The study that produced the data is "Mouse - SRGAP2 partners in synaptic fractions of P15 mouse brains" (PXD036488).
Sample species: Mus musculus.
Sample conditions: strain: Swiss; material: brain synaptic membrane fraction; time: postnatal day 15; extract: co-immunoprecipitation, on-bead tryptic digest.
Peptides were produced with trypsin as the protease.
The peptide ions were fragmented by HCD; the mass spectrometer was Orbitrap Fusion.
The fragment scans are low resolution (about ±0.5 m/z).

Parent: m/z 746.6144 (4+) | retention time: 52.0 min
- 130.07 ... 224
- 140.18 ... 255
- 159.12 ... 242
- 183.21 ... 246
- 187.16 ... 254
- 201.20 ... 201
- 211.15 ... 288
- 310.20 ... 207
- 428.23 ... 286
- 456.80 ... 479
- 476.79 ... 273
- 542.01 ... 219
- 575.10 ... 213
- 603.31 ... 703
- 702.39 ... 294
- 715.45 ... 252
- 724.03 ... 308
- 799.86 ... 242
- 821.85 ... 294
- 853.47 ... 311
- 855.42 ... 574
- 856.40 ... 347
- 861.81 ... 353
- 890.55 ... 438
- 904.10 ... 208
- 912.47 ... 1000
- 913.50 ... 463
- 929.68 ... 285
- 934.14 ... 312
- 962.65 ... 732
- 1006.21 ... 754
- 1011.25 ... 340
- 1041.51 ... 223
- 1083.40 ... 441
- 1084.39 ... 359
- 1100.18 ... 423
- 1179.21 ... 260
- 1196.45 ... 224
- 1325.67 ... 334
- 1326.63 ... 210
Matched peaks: y15^2 = 890.55 | y16^2 +S = 934.14 | y17^2 +G = 962.65 | y18^2 +S = 1006.21 | y20^2 +ST = 1100.18 | y22^2 +SA = 1179.21 | b5 = 428.23 | b18^2 = 715.45 | imm(W) = 159.12
Top candidate: SGLGLGAASASTSGSGPADSVMRQDYRAWK
Certainty: fairly high, 90%
PTMs: none
Explained intensity: 26%
Cleavages seen: 8 of 29
Measured neutral mass: 2982.428 Da